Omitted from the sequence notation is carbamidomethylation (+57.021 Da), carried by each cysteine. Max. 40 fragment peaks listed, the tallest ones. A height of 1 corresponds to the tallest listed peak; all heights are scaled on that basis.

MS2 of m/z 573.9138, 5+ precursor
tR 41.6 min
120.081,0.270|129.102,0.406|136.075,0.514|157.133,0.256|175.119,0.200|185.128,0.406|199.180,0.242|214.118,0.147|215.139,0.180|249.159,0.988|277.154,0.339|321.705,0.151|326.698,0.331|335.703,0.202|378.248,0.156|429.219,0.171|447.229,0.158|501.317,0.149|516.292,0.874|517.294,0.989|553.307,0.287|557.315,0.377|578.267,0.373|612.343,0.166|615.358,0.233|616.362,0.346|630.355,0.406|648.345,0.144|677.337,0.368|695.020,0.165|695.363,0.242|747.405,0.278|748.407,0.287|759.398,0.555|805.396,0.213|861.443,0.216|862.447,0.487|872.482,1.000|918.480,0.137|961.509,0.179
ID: RASGGKLIFYDLRGEGVKLQVMANSR, probability 0.90
Chemical formula: C125H209N39O36S; Calculated mass: 2864.5443 Da; Explained intensity: 28%; Precursor neutral mass: 2864.533 Da; Residues the ladder does not order: R1-G5, F9-D11, L12-K18, A23-S25
Identified fragments:
120.081,0.270 (immonium F)|129.102,0.406 (none)|136.075,0.514 (immonium Y)|157.133,0.256 (none)|175.119,0.200 (y1)|185.128,0.406 (none)|199.180,0.242 (none)|214.118,0.147 (none)|215.139,0.180 (none)|249.159,0.988 (none)|277.154,0.339 (none)|321.705,0.151 (none)|326.698,0.331 (b7-H2O++)|335.703,0.202 (b7++)|378.248,0.156 (none)|429.219,0.171 (b5)|447.229,0.158 (y4)|501.317,0.149 (none)|516.292,0.874 (none)|517.294,0.989 (none)|553.307,0.287 (y15+++)|557.315,0.377 (b6)|578.267,0.373 (y5)|612.343,0.166 (none)|615.358,0.233 (none)|616.362,0.346 (none)|630.355,0.406 (none)|648.345,0.144 (none)|677.337,0.368 (y6)|695.020,0.165 (y18+++)|695.363,0.242 (none)|747.405,0.278 (none)|748.407,0.287 (none)|759.398,0.555 (none)|805.396,0.213 (y7)|861.443,0.216 (none)|862.447,0.487 (none)|872.482,1.000 (none)|918.480,0.137 (y8)|961.509,0.179 (none)

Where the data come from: The sample was taken from Homo sapiens. Digest: trypsin. Acquired with HCD fragmentation.